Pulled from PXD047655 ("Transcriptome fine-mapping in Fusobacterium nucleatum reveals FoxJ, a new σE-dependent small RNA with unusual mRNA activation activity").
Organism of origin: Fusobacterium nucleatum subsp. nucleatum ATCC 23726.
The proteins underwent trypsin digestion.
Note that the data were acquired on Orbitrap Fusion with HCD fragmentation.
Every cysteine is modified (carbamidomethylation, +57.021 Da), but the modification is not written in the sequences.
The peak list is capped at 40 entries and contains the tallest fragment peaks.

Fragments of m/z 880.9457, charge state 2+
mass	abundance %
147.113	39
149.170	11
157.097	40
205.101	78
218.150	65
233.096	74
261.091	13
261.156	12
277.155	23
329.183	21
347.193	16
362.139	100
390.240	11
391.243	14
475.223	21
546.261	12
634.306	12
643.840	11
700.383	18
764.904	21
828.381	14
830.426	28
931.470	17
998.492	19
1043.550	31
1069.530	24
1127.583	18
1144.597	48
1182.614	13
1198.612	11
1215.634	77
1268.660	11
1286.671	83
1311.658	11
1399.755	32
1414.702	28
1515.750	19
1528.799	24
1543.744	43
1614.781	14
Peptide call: TMELAATGRPVSAEEAK 99%
Formula: C73H125N21O27S | Theoretical neutral mass: 1759.8774 Da | Share of listed intensity explained: 84% | Bonds covered: 11 of 16 | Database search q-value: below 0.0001 | Taxon: Fusobacterium nucleatum
Fragment assignments:
y1: 147.11
a2: 205.10
y2: 218.15
b2: 233.10
int(ME): 261.09
y3-18: 329.18
y3: 347.19
b3: 362.14
b4: 475.22
b5: 546.26
y6: 634.31
y13^2: 643.84
y14^2: 700.38
y15^2: 764.90
y8: 830.43
b9: 931.47
y10: 1043.55
b11: 1127.58
y11: 1144.60
y12-17: 1198.61
y12: 1215.63
y13-18: 1268.66
y13: 1286.67
y14: 1399.76
b14: 1414.70
a15: 1515.75
y15: 1528.80
b15: 1543.74
b16: 1614.78